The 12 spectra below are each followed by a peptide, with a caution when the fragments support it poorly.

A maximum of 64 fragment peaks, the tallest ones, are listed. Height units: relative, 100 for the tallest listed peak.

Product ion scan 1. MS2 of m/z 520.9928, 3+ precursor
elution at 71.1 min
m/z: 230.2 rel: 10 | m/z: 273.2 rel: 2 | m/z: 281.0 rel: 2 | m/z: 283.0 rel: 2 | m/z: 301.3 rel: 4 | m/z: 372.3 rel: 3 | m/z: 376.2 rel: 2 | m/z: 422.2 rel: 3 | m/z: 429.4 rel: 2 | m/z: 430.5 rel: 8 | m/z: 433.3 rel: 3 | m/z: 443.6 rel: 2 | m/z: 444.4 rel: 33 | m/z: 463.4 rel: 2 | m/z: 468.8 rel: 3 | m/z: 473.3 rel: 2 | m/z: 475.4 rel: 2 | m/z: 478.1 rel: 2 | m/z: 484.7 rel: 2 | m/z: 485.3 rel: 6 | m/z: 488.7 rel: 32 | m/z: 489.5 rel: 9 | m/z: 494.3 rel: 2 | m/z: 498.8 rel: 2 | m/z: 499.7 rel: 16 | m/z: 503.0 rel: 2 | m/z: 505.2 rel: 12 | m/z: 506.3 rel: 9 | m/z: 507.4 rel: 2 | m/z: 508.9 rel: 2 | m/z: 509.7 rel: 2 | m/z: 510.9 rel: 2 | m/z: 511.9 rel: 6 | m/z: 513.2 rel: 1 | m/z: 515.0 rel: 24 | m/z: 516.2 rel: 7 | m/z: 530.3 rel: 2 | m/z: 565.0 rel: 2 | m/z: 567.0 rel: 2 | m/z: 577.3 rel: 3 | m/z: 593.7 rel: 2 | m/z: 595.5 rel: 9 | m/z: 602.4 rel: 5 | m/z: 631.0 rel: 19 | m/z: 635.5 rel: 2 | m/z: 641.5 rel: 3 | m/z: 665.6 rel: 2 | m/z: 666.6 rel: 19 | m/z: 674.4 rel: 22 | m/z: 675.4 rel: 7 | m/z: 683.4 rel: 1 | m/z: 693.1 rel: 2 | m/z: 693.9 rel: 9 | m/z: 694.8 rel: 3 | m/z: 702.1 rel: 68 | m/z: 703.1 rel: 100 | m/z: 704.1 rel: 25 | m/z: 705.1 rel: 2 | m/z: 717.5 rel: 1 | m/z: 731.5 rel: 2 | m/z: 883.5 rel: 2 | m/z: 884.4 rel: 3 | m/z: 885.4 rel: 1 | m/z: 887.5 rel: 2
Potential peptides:
1) [TMT6plex]-AAGTK[TMT6plex]PGSGK[TMT6plex]	95%
Mods: a TMT 6/10/11-plex tag on the N-terminus, a TMT 6/10/11-plex tag on K5 and a TMT 6/10/11-plex tag on K10; Formula: C60[13C]12H124N15[15N]3O19; Matched intensity: 25%; Protein's organism: Rattus norvegicus; Order taken from the database: T4-K5, G7-S8
Peak labels:
b1	301.3
b2	372.3
y1	376.2
b3	429.4
y2	433.3
b5++	444.4
precursor-H2O+++	515.0
y7++	567.0
y4	577.3
y8++	595.5
y9++	631.0
y5	674.4
y5 isotope	675.4

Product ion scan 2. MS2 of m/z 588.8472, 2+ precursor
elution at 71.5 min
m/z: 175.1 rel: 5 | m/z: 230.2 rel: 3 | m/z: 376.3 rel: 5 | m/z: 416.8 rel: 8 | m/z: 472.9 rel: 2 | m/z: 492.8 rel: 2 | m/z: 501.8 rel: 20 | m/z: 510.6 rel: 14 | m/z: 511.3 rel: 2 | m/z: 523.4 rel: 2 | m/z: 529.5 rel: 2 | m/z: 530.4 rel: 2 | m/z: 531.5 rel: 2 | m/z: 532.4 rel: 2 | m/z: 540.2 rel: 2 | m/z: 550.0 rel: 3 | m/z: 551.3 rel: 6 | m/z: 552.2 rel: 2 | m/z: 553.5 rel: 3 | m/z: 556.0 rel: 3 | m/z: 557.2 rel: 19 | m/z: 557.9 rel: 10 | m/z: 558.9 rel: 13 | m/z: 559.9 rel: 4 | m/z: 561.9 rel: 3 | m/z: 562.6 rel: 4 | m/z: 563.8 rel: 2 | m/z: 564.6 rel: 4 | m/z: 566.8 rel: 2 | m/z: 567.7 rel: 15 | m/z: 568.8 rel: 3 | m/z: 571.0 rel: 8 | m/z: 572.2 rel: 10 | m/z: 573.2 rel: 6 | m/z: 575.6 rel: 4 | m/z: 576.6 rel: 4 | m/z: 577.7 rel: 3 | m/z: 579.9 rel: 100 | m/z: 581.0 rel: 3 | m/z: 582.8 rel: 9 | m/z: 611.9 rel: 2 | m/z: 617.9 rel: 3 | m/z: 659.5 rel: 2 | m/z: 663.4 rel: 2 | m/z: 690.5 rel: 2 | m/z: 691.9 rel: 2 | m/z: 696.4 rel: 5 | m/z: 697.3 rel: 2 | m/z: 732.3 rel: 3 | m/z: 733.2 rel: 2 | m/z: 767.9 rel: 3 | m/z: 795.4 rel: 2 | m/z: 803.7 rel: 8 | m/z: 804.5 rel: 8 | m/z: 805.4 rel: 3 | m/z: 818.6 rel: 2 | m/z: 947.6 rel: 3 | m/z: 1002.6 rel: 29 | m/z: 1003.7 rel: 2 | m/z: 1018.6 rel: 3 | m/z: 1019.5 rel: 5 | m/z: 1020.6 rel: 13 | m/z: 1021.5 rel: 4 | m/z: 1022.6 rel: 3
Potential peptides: unassigned

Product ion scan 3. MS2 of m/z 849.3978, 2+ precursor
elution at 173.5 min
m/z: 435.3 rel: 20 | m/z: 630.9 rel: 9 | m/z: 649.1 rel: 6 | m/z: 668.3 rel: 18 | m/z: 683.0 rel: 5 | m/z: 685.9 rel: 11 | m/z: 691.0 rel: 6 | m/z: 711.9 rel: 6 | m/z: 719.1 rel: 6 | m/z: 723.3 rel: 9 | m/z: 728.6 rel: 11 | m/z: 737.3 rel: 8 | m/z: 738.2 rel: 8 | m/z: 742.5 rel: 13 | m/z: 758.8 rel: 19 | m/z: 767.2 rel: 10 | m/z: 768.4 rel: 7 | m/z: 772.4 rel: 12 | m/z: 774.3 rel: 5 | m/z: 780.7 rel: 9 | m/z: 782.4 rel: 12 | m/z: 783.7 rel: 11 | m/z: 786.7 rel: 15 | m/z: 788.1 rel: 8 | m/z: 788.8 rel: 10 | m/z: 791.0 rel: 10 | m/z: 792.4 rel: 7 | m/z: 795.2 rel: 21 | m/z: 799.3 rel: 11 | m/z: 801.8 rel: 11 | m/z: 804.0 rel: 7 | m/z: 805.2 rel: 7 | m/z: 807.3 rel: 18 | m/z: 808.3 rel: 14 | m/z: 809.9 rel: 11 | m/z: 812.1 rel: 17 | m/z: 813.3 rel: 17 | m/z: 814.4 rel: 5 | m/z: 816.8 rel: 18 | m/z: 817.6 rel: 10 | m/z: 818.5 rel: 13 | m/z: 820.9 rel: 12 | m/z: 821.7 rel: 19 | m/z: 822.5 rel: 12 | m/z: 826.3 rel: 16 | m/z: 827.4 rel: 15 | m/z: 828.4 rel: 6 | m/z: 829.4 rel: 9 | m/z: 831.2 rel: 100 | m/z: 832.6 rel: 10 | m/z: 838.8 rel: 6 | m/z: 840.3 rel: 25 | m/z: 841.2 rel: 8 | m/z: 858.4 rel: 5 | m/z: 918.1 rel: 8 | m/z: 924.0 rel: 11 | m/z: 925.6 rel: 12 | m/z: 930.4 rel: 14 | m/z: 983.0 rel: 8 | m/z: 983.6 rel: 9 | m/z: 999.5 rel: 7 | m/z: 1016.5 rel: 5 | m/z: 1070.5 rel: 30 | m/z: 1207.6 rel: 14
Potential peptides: none found

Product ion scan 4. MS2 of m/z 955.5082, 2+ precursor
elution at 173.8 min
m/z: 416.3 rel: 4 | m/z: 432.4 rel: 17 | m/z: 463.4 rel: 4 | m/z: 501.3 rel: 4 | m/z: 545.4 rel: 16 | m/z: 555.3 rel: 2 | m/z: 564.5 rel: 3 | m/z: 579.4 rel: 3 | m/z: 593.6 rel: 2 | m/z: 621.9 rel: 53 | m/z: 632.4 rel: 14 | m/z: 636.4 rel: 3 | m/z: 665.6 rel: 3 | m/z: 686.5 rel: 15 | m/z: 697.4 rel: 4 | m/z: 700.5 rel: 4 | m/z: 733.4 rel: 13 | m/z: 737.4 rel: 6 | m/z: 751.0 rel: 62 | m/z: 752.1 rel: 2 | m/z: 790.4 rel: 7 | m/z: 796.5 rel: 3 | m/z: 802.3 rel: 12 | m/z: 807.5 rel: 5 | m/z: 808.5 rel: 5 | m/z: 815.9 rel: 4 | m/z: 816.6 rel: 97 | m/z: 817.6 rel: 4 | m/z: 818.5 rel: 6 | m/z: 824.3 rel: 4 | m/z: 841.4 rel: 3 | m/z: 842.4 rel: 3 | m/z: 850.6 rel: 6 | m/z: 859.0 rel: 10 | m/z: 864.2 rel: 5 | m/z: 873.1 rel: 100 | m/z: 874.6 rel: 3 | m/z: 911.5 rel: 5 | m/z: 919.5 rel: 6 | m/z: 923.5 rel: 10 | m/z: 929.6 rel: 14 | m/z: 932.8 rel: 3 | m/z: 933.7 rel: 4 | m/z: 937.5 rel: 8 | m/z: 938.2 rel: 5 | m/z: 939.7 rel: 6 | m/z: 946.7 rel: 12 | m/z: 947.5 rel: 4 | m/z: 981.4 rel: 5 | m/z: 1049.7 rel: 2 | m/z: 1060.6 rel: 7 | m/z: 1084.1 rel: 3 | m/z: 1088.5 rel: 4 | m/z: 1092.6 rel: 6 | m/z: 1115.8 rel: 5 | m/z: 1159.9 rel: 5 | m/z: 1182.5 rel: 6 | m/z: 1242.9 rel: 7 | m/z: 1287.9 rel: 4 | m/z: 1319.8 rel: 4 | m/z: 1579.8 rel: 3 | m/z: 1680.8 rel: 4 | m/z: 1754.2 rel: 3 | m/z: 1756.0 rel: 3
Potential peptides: no reliable match

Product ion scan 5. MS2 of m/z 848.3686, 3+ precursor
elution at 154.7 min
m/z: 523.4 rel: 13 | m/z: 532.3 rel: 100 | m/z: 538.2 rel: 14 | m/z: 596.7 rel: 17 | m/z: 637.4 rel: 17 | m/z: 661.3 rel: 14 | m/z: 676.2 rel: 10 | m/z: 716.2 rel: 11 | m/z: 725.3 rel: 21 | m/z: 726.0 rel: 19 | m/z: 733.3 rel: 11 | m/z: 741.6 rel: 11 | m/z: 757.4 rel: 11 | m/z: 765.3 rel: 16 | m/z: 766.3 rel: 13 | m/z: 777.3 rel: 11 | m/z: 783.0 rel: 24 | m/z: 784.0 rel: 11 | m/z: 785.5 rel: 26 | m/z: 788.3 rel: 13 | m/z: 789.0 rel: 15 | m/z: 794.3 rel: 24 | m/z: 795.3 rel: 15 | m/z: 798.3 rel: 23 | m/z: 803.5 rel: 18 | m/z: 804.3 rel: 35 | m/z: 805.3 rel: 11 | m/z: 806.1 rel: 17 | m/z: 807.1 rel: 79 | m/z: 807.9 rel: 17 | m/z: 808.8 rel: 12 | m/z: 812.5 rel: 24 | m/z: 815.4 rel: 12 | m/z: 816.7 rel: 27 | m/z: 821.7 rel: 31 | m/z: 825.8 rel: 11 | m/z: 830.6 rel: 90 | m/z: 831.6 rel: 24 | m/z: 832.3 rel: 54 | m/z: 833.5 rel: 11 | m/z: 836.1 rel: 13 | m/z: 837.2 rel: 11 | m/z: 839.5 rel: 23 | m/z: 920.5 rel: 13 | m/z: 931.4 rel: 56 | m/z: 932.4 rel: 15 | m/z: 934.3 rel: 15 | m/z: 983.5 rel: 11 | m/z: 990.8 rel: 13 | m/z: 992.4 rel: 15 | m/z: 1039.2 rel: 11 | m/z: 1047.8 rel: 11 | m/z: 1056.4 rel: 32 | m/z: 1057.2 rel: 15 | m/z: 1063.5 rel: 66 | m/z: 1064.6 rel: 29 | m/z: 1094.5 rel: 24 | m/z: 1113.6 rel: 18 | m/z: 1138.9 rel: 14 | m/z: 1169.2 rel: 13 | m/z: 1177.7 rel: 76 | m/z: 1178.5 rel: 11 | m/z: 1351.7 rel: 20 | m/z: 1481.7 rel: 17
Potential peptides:
1) [Acetyl]-M[Oxidation]ELEDGVVYQEEPGGSGAVM[Oxidation]SER	98%
Mods: acetylation on the N-terminus, oxidation on M1 and oxidation on M20; Formula: C104H163N27O43S2; Matched intensity: 50%; Protein's organism: Rattus norvegicus; Order taken from the database: E2-L3, P13-S16, G17-A18, M20-R23
Peak labels:
y11++	532.3
y4	538.2
y12++	596.7
y5	637.4
y13++	661.3
b5	676.2
y14++	725.3
b6	733.3
y7	765.3
a7	804.3
y15++	807.1
b7	832.3
b8	931.4
b8 isotope	932.4
y18++	934.3
y19++	992.4
y20++	1056.4
y11	1063.5
y11 isotope	1064.6
b9	1094.5
y22++	1177.7
b11	1351.7

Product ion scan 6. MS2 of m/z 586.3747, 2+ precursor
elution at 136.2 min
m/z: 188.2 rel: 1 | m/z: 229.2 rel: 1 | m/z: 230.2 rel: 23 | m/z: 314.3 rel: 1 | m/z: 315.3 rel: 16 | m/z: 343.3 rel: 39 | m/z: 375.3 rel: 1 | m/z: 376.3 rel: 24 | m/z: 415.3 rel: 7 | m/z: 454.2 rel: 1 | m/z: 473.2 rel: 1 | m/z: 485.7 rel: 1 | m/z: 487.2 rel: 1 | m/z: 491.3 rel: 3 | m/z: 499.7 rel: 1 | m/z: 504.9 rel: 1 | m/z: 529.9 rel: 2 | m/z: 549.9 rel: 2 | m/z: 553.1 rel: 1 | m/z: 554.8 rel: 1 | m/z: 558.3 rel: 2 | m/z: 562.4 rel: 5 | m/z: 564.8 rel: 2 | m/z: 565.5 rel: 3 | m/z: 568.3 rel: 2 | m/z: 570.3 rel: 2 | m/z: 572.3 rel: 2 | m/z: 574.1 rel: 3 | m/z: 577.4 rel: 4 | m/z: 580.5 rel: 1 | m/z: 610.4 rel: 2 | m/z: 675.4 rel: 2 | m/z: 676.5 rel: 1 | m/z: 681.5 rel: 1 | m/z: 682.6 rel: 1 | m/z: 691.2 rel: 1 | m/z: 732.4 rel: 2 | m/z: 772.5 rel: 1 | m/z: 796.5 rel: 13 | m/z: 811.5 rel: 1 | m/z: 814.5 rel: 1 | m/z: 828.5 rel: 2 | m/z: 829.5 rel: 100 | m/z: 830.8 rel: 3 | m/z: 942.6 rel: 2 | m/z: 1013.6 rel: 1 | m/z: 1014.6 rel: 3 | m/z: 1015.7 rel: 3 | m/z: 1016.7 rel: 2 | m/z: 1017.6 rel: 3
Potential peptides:
1) [TMT6plex]-IPGLADK[TMT6plex]	95%
Mods: a TMT 6/10/11-plex tag on the N-terminus and a TMT 6/10/11-plex tag on K7; Formula: C48[13C]8H96N10[15N]2O14; Matched intensity: 72%; Order taken from the database: P2-G3
Peak labels:
a1	315.3
b1	343.3
y1	376.3
y6++	415.3
y2	491.3
y3	562.4
precursor-H2O++	577.4
b4	610.4
y4	675.4
y4 isotope	676.5
b5	681.5
b6	796.5
y6	829.5

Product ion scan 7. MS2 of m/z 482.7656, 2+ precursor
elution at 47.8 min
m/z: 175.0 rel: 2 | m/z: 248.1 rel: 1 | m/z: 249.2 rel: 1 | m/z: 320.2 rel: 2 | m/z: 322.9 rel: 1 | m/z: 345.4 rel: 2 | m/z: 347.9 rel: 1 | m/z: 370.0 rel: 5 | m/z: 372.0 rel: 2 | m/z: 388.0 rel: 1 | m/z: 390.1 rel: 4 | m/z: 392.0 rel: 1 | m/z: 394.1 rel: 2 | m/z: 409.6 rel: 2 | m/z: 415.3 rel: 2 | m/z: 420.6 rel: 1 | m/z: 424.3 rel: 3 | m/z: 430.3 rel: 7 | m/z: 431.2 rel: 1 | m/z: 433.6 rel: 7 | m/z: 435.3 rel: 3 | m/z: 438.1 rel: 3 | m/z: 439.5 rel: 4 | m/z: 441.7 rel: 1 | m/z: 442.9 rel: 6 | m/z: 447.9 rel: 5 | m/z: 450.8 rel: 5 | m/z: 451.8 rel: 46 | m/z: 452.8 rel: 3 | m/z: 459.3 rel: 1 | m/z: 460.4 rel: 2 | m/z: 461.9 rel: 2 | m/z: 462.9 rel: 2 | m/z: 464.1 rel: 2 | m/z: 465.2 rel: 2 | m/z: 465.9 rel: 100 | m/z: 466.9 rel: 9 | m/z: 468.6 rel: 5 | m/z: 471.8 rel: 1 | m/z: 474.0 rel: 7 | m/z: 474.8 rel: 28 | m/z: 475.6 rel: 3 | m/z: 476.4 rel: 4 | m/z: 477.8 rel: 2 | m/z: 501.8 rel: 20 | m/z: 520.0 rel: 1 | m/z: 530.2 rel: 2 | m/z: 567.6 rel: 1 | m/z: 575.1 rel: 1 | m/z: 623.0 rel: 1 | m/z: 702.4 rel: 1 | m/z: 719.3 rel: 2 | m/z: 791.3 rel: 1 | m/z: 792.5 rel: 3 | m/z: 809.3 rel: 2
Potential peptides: no peptide assigned

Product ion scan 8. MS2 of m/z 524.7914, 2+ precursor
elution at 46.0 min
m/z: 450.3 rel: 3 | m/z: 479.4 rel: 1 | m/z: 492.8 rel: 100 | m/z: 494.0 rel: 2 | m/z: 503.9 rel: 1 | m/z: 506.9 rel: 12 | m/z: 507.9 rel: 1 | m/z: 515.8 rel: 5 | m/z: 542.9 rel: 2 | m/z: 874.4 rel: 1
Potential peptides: no peptide assigned

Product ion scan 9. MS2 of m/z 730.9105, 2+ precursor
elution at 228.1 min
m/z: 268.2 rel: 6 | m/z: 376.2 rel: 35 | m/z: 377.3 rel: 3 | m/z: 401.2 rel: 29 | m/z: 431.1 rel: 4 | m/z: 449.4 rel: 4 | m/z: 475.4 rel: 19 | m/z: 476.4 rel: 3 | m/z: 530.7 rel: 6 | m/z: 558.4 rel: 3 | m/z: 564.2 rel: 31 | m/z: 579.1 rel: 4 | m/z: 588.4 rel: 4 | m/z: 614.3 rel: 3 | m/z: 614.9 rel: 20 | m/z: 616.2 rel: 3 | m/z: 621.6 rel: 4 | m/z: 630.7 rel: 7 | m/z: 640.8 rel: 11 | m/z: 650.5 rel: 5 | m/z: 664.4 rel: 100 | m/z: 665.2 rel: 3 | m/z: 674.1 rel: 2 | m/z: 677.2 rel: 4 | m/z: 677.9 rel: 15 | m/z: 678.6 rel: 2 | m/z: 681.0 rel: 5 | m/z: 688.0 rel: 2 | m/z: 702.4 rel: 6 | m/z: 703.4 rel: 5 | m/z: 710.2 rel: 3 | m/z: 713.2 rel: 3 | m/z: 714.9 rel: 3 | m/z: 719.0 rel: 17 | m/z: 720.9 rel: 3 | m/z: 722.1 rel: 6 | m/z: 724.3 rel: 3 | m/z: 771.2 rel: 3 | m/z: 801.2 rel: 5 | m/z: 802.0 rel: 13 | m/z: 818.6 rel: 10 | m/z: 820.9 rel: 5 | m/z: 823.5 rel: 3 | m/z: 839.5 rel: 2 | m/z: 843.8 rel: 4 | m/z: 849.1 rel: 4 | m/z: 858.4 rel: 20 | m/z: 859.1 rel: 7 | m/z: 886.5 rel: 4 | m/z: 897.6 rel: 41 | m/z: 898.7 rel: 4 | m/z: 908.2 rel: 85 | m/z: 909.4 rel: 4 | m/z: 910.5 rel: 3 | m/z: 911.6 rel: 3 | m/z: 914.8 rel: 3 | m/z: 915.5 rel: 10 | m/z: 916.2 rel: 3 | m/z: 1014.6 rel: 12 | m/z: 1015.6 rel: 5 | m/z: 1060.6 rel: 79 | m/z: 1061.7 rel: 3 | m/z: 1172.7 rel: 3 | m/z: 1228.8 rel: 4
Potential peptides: no reliable match

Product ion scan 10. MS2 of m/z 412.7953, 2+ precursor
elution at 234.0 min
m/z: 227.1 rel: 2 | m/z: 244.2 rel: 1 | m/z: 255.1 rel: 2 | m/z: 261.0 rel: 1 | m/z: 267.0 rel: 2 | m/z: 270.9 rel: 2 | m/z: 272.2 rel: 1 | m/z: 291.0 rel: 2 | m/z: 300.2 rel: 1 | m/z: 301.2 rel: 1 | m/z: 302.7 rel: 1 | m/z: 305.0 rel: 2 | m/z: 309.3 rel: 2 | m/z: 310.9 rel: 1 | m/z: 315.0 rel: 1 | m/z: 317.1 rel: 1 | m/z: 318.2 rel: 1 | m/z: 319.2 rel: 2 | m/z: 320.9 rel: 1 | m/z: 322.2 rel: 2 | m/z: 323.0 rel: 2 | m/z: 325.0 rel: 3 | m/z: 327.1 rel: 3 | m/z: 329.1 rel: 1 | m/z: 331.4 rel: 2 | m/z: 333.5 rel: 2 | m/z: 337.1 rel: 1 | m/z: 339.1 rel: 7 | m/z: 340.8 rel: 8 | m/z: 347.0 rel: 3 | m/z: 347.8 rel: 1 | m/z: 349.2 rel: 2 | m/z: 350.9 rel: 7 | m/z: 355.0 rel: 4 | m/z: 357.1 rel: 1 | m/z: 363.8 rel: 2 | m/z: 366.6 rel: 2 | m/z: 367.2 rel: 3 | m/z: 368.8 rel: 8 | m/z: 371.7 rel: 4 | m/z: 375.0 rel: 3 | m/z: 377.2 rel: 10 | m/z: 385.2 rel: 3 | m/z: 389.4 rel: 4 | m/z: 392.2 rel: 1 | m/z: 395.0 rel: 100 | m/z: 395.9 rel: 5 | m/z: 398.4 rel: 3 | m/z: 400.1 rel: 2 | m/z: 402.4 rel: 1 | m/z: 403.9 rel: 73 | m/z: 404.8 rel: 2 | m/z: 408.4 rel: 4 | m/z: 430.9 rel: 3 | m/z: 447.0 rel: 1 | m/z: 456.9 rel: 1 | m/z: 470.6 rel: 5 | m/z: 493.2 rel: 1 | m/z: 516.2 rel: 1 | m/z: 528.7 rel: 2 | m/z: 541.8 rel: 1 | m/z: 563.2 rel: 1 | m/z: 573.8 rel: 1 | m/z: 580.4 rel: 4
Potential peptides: unknown

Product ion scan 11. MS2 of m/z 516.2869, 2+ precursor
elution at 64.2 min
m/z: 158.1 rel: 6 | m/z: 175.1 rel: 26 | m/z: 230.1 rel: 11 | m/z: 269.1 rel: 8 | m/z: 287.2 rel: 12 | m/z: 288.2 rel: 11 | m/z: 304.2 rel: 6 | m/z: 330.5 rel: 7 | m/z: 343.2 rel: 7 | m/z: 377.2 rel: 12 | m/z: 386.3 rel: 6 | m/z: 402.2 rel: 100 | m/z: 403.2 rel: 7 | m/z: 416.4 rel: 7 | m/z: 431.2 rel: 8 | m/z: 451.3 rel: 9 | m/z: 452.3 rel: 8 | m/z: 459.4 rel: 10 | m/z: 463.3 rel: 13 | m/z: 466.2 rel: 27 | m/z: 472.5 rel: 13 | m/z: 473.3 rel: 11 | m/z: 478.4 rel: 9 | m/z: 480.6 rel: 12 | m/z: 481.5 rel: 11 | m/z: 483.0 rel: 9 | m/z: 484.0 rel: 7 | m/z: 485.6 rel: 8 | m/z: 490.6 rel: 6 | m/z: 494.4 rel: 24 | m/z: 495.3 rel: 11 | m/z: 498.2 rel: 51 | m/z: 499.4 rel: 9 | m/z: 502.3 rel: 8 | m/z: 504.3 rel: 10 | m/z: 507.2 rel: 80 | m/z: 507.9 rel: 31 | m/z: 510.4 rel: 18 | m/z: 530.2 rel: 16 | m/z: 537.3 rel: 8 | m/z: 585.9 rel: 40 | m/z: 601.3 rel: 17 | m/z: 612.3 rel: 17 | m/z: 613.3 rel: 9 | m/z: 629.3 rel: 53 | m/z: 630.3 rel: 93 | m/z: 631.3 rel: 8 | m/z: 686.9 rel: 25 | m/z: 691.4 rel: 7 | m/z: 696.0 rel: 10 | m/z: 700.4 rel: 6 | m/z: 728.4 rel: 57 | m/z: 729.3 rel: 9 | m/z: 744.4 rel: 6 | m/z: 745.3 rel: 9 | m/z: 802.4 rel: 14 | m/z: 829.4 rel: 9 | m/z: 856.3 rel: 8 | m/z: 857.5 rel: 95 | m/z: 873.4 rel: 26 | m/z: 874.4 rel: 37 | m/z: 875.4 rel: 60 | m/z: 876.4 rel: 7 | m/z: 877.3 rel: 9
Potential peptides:
1) [TMT6plex]-GDQVVER	90%
Mods: a TMT 6/10/11-plex tag on the N-terminus; Formula: C40[13C]4H75N12[15N]O15; Matched intensity: 49%; Order taken from the database: none
Peak labels:
y1-NH3	158.1
y1	175.1
b1	287.2
y2	304.2
y3-NH3	386.3
b2	402.2
y3	403.2
y4 or a3	502.3
precursor-H2O++	507.2
b3	530.2
b4-NH3 or y5-H2O	612.3
b4	629.3
y5	630.3
y5 isotope	631.3
a5	700.4
b5	728.4
b5 isotope	729.3
y6	745.3
a6	829.4
b6	857.5

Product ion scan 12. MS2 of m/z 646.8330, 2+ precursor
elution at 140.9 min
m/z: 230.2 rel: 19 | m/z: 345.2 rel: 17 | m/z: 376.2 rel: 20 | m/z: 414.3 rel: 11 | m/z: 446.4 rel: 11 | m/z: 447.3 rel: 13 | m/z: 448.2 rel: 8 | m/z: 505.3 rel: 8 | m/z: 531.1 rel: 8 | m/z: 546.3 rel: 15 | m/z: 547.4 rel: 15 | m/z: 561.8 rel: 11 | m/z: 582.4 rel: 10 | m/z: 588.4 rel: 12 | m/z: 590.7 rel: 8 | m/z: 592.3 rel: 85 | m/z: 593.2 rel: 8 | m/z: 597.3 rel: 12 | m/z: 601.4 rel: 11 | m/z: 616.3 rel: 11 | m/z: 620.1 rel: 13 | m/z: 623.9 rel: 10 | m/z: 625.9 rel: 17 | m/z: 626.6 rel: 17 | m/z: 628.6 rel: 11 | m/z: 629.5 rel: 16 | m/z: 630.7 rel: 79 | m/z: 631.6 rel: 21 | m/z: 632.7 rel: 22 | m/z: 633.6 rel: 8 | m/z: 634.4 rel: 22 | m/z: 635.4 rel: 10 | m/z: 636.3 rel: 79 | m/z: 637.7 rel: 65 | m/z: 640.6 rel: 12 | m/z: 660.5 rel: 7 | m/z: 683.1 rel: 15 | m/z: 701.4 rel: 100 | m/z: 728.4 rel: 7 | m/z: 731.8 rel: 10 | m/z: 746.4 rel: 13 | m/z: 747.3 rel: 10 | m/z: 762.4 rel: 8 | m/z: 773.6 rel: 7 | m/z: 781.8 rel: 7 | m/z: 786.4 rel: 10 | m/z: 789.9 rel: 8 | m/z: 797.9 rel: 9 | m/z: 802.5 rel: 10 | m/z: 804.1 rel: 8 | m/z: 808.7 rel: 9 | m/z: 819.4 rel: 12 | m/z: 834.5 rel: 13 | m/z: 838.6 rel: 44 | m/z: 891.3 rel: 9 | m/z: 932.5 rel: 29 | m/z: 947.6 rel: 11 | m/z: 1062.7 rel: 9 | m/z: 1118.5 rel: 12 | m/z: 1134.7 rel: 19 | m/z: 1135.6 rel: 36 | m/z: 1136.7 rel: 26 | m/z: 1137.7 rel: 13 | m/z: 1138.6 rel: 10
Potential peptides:
1) [TMT6plex]-SC[Carbamidomethyl]DLGGLWR	80%
2) other	20%
Peak labels:
y5	588.4
b3	592.3
b3 isotope	593.2
precursor-H2O++	637.7
y6	701.4
b5	762.4
b6	819.4
b7	932.5
b8	1118.5

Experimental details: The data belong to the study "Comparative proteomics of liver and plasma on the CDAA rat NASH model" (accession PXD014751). Organism: Rattus norvegicus. Recorded for this sample: strain: Han Wistar (RjHan:WI); time: 12 weeks on diet; diet: CDAA and CSAA animals mixed in one TMT plex. For digestion, trypsin was used. The instrument was Orbitrap Fusion Lumos, and the fragmentation method was CID. Low-resolution MS/MS; allow 0.5 m/z on fragment masses.